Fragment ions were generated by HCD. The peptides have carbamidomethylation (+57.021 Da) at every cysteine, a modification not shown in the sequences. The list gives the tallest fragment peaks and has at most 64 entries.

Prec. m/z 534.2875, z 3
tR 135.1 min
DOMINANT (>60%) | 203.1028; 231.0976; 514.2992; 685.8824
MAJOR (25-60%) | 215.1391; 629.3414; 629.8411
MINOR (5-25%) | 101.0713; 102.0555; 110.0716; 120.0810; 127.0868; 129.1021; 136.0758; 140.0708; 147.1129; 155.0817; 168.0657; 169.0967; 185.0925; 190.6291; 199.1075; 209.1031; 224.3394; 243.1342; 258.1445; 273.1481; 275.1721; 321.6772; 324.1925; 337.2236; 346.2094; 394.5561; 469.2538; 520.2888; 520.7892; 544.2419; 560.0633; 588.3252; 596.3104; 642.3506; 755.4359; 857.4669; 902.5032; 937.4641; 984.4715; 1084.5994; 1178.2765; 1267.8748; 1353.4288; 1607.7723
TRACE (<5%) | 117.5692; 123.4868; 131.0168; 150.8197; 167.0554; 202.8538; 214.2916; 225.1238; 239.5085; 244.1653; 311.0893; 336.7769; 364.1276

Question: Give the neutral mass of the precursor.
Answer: With 1.00728 as the proton mass, (m/z − 1.00728) × 3 = 1599.841 Da.

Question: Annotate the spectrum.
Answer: 101.0713 = Imm-Q, 102.0555 = Imm-E, 110.0716 = Imm-H, 120.0810 = Imm-F, 129.1021 = y1-H2O+, 147.1129 = y1+, 169.0967 = internal-PA, 203.1028 = a2+, 209.1031 = internal-AH, 215.1391 = internal-EL-CO, 225.1238 = internal-EL-H2O, 231.0976 = b2+, 243.1342 = internal-EL, 258.1445 = y2-NH3+, 275.1721 = y2+, 346.2094 = y3+, 469.2538 = internal-LFAH, 514.2992 = y5+, 520.2888 = y9++, 520.7892 = y9++ isotope, 629.3414 = y11++, 629.8411 = y11++ isotope, 642.3506 = y6+, 685.8824 = y12++, 755.4359 = y7+, 902.5032 = y8+

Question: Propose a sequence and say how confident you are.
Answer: TELFAHFIQPAAQK
Probability correct: 99%

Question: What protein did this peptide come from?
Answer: SWI/SNF-related matrix-associated actin-dependent regulator of chromatin subfamily A member 5 (SMARCA5, O60264), residues 99 to 112.

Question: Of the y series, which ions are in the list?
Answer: y1, y2, y3, y5, y6, y7, y8, y9, y11 and y12.